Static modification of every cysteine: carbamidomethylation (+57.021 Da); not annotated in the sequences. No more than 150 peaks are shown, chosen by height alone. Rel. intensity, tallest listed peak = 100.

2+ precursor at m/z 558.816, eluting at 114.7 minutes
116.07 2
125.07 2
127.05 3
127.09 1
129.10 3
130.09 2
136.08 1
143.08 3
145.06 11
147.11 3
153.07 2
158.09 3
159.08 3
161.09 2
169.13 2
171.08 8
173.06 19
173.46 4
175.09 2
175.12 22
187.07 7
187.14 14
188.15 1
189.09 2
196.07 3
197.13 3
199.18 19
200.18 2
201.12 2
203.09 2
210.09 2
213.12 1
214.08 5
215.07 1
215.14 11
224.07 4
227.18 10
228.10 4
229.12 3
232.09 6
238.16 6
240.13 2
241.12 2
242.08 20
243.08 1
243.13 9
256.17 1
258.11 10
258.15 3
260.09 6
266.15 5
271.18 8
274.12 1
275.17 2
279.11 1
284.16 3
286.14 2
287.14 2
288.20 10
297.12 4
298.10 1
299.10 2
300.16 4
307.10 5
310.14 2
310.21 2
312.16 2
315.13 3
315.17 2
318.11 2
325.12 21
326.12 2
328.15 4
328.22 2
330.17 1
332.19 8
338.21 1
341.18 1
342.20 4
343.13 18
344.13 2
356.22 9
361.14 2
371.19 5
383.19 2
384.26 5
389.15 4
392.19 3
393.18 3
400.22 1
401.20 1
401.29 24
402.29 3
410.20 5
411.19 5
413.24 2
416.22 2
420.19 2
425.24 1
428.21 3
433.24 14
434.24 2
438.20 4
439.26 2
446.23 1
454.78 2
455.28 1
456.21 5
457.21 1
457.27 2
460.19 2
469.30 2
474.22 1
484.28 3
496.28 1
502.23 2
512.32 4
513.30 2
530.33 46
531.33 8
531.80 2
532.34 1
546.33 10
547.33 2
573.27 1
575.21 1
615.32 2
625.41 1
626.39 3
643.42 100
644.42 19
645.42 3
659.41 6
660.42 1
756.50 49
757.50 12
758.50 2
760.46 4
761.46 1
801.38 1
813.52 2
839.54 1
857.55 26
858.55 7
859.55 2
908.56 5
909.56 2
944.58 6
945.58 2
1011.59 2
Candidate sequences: {"DGSTLLELLR": "very high"}
Mods: none; Molecular formula: C48H85N13O17; Theoretical neutral mass: 1115.6186 Da; Intensity explained: 66%; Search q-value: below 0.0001; Observed mass: 1115.617 Da; Order taken from the database: D1-G2
Fragment matches: 175.12 [y(1)]; 288.20 [y(2)]; 401.29 [y(3)]; 530.33 [y(4)]; 643.42 [y(5)]; 756.50 [y(6)]; 857.55 [y(7)]; 944.58 [y(8)]; 173.06 [b(2)]; 260.09 [b(3)]; 361.14 [b(4)]; 474.22 [b(5)]; 158.09 [y(1)-NH3]; 271.18 [y(2)-NH3]; 384.26 [y(3)-NH3]; 512.32 [y(4)-H2O]; 513.30 [y(4)-NH3]; 625.41 [y(5)-H2O]; 626.39 [y(5)-NH3]; 839.54 [y(7)-H2O]; 242.08 [b(3)-H2O]; 343.13 [b(4)-H2O]; 456.21 [b(5)-H2O]; 145.06 [a(2)]; 232.09 [a(3)]; 446.23 [a(5)]; 161.09 [int. ST-CO]; 171.08 [int. ST-H2O]; 187.14 [int. TL-CO]; 189.09 [int. ST]; 197.13 [int. TL-H2O]; 199.18 [int. LL-CO]; 215.14 [int. TL]; 227.18 [int. LL]; 243.13 [int. LE]; 310.21 [int. TLL-H2O]; 328.22 [int. TLL]; 338.21 [int. LLE-H2O]; 356.22 [int. LLE]; 457.27 [int. TLLE]; 469.30 [int. LLEL]; 188.15 [int. TL-CO M+1]; 200.18 [int. LL-CO M+1]; 243.08 [b(3)-H2O M+1]; 344.13 [b(4)-H2O M+1]; 402.29 [y(3) M+1]; 457.21 [b(5)-H2O M+1]; 531.33 [y(4) M+1]; 532.34 [y(4) M+2]; 644.42 [y(5) M+1]; 645.42 [y(5) M+2]; 757.50 [y(6) M+1]; 758.50 [y(6) M+2]; 858.55 [y(7) M+1]; 859.55 [y(7) M+2]; 945.58 [y(8) M+1]

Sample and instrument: Organism: Fusobacterium nucleatum subsp. nucleatum ATCC 23726. Recorded for this sample: strain: ATCC 23726; material: cells; genome: NZ_CP028109.1. Digestion of the proteins employed trypsin. Instrument: Orbitrap Fusion; fragmentation: HCD.